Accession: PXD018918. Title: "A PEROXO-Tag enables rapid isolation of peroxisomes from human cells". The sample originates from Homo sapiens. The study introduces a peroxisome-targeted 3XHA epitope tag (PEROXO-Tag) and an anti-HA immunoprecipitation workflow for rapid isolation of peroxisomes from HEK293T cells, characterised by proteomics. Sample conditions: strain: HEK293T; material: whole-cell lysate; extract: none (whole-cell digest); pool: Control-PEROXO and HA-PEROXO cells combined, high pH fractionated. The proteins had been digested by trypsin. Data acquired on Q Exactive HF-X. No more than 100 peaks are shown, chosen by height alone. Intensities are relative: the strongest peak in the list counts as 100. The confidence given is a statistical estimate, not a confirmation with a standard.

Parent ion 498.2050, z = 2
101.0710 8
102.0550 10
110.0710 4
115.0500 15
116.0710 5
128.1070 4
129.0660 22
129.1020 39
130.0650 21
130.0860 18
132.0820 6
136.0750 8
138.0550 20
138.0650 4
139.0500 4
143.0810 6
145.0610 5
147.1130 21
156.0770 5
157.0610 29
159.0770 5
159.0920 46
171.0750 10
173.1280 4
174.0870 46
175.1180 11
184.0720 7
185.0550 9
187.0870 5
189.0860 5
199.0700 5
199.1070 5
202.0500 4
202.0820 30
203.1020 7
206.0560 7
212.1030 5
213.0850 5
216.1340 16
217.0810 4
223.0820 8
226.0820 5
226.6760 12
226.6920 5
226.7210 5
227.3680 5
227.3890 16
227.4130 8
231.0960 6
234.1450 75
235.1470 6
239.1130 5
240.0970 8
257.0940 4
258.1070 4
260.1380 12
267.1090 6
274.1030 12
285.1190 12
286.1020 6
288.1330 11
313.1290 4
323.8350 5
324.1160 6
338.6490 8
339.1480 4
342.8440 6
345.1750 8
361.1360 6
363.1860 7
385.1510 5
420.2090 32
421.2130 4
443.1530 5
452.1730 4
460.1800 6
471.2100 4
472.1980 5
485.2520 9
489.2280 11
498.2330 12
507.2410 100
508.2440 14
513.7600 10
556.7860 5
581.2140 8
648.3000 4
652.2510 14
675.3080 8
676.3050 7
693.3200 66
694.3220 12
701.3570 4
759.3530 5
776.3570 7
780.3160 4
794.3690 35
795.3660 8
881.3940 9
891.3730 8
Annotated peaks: Q immonium = 101.0710; E immonium = 102.0550; y1 = 175.1180; b2-NH3 = 199.0700; y2 = 324.1160; y3 = 452.1730; y4 = 581.2140; y5 = 652.2510; y6 = 780.3160
Putative peptide: TNQAEQC(mmts)R (85%)
Modified residues: methylthio (MMTS) blocking on C7
Elemental formula: C36H62N14O15S2
Error: -0.6 ppm
Bonds covered: 6 of 7
Specificity: one end was not made by the enzyme